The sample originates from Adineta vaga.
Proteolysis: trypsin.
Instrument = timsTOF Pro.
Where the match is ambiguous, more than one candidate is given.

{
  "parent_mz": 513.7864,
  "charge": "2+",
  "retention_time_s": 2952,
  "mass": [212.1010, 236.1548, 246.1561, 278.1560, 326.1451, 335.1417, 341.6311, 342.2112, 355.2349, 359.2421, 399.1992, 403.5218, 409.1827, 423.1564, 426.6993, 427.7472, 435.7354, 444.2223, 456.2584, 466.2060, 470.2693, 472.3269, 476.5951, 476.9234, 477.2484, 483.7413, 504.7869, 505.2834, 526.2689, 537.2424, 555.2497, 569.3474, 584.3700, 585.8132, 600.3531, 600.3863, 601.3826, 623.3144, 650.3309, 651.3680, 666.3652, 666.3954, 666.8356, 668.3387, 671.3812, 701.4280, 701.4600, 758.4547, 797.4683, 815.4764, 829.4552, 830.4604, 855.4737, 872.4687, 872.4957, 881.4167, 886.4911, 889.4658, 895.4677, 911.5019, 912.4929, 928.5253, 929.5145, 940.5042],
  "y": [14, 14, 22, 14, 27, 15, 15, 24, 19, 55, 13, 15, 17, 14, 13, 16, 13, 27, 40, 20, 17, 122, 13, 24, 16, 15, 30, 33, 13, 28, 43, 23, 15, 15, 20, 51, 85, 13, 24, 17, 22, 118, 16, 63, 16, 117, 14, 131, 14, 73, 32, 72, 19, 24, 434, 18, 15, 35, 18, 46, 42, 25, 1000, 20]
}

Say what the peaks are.
y2 +AR 246.1561; y3 +L 359.2421; y4 +L 472.3269; y5 +Q 600.3863; y6 +T 701.4280; y7 +G 758.4547; y8 +G 815.4764; y9 +G 872.4957; y10 +G 929.5145; b3 +PGG 212.1010; b5 +GG 326.1451; b7 +TQ 555.2497; b8 +L 668.3387; y3-NH3 342.2112; y8-H2O 797.4683; y9-NH3 855.4737; y9-H2O++ 427.7472; y10-H2O 911.5019; y10-NH3 912.4929; y10-H2O++ 456.2584; b6-H2O 409.1827; b7-H2O 537.2424; b8-H2O 650.3309; p-H2O++ 504.7869; p-NH3++ 505.2834; internal QLL 355.2349

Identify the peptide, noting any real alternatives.
PGGGGTQLLAR
P(correct): 99%

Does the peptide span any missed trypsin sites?
No.

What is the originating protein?
inorganic diphosphatase (EDS130_LOCUS42647, A0A815TAY6, Adineta ricciae), residues 545 to 555; number of other genes with the same peptide: 8.

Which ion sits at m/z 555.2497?
m/z 555.2497, ion b7, the first 7 residues (PGGGGTQ), charge 1+.